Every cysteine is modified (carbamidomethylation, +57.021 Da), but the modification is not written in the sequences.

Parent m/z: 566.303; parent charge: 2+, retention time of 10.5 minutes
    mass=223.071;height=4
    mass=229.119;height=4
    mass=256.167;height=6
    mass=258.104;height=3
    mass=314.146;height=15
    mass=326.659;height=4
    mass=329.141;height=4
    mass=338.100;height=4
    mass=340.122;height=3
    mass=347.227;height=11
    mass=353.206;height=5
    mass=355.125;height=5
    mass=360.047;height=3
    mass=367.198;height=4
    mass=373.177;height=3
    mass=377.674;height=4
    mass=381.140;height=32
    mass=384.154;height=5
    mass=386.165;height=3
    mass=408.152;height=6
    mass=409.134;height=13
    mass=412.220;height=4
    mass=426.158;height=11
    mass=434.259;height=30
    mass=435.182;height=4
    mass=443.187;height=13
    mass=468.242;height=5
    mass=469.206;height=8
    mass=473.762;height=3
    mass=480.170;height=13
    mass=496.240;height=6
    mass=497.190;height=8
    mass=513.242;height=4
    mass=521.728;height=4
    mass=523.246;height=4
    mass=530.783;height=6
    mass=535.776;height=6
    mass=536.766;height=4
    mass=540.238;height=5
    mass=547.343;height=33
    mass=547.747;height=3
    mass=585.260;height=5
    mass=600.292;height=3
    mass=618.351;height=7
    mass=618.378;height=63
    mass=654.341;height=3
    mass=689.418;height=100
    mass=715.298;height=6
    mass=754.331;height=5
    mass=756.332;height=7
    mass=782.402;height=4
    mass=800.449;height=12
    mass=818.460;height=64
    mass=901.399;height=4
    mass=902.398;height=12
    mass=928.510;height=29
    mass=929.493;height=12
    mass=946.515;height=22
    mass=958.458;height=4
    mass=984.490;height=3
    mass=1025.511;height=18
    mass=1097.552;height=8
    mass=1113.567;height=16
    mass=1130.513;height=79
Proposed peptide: ANQEAAISSIK, confident
Modifications: none; Cleavages seen: 8 of 10; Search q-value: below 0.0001; Protein: Probable family 17 glucosidase SCW10 (SCW10, Q04951); Residues: 344-354; Organism: Saccharomyces cerevisiae; Neutral mass: 1130.591 Da
Ions assigned: {"y3": 347.227, "y4": 434.259, "y5": 547.343, "y6": 618.378, "y7": 689.418, "y8": 818.460, "y9": 946.515, "y9^2+": 473.762, "y10^2+": 530.783, "b3": 314.146, "b4": 443.187, "b6": 585.260, "y8-18": 800.449, "y9-18": 928.510, "y9-17": 929.493, "b4-17": 426.158, "internal-AAI": 256.167}

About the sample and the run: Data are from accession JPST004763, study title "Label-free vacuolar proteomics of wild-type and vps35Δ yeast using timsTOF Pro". The sample is from Saccharomyces cerevisiae. Conditions of this sample: strain: BY4741; material: isolated vacuoles; genotype: vps35 deletion; time: stationary phase. The protease here was trypsin. Note that the instrument was timsTOF Pro.